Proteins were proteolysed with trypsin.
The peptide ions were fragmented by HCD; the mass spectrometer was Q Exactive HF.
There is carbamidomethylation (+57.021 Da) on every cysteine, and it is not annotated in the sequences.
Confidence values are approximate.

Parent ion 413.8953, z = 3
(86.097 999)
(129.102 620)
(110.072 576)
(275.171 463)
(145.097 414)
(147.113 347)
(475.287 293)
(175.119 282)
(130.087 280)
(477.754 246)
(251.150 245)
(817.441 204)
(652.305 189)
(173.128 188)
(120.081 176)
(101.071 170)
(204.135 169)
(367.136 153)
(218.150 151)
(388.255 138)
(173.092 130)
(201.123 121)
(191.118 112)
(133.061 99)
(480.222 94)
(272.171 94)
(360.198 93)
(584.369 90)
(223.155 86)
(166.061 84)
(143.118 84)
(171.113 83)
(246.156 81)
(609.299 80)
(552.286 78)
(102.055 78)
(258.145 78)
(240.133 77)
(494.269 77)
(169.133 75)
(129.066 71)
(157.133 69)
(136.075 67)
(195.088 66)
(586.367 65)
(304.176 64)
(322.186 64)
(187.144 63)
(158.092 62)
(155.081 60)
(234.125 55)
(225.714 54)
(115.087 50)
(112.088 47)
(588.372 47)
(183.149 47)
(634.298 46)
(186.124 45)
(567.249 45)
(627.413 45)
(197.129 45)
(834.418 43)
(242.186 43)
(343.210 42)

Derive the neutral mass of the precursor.
First m/z − 1.00728, then × 3: 1238.664 Da.

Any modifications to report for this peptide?
The answer is no.

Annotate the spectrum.
y1 +K at 147.11 | y2 +A at 218.15 | y3 +G at 275.17 | y4 +I at 388.26 | y5 +S at 475.29 | y6 +I at 588.37 | y9 +GGD at 817.44 | y10(2+) +H at 477.75 | b2 +TA at 173.09 | b7 at 652.31 | y1-H2O at 129.10 | y1-NH3 at 130.09 | y2-NH3 at 201.12 | y3-NH3 at 258.15 | b2-H2O at 155.08 | b7-H2O at 634.30 | b9-H2O at 834.42 | a2 at 145.10 | internal-GA-CO at 101.07 | internal-GA at 129.07 | internal-IG-CO at 143.12 | internal-IG at 171.11 | internal-HG at 195.09 | internal-LH-CO at 223.16 | internal-LH at 251.15 | internal-ALH at 322.19 | internal-HGGD at 367.14 | L/I immonium at 86.10 | H immonium at 110.07

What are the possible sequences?
TALHGGDISIGAK
How sure: 0.99

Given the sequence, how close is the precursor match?
The mass error is +1.7 ppm, as the calculated m/z is 413.8946.

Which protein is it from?
Site-2 protease family protein (OGH68_09945, A0ABY6I477), residues 65 to 77.

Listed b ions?
b2 and b7.